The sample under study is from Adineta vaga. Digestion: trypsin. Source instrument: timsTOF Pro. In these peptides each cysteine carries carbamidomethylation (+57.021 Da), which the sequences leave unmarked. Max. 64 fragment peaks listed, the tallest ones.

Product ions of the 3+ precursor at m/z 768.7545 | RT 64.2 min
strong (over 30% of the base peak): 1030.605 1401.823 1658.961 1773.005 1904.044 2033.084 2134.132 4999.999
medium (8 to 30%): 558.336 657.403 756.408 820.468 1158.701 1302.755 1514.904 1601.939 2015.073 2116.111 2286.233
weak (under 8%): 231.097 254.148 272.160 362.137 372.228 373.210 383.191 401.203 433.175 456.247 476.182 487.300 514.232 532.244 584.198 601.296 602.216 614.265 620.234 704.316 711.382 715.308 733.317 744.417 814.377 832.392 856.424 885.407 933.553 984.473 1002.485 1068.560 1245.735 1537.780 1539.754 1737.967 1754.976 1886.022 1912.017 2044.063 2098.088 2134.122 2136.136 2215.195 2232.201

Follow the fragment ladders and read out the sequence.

Neutral precursor mass: 2303.242 Da, from m/z 768.7545 at charge 3+.

For the y series, read from the C-terminus and start from water plus a proton (19.018):
y? 487.300: +468.282 = unidentified residues
y? 558.336: +71.036 = A
y? 657.403: +99.067 = V
y? 820.468: +163.065 = Y
y? 933.553: +113.085 = L/I
y? 1030.605: +97.052 = P
y? 1158.701: +128.096 = K
y? 1245.735: +87.034 = S
y? 1302.755: +57.020 = G
y? 1401.823: +99.068 = V
y? 1514.904: +113.081 = L/I
y? 1601.939: +87.035 = S
y? 1658.961: +57.022 = G
y? 1773.005: +114.044 = N
y? 1904.044: +131.039 = M
y? 2033.084: +129.040 = E
y? 2134.132: +101.048 = T
Gap from the last y ion to MH+: 170.12 = a gap, perhaps A + V, or G + L/I

The b ions, taken from the N-terminus, build up from a proton (1.007):
b? 272.160: +271.153 = unidentified residues
b? 401.203: +129.043 = E
b? 532.244: +131.041 = M
b? 1002.485: +470.241 = unidentified residues

Sequence with mass gaps: [gap 170.12]TEMNGSLVGSKPLYVA[gap 468.282]. Leu and Ile weigh the same, so both are written L.

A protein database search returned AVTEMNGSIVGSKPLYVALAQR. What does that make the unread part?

170.12: AV, 170.106 by calculation
468.282: LAQR, 468.281 by calculation
The peptide's calculated mass is 2303.231 Da.

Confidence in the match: 99%
Ions assigned:
487.30	y4+
558.34	y5+
657.40	y6+
820.47	y7+
933.55	y8+
1030.61	y9+
1158.70	y10+
1245.74	y11+
1302.76	y12+
1401.82	y13+
1514.90	y14+
1601.94	y15+
1658.96	y16+
1773.01	y17+
1904.04	y18+
2033.08	y19+
2134.13	y20+
272.16	b3+
401.20	b4+
532.24	b5+
1002.49	b10+
1886.02	y18-H2O+
2015.07	y19-H2O+
2116.11	y20-H2O+
2215.20	y21-H2O+
254.15	b3-H2O+
383.19	b4-H2O+
514.23	b5-H2O+
885.41	b9-H2O+
373.21	a4+
231.10	int. TE
362.14	int. TEM
476.18	int. TEMN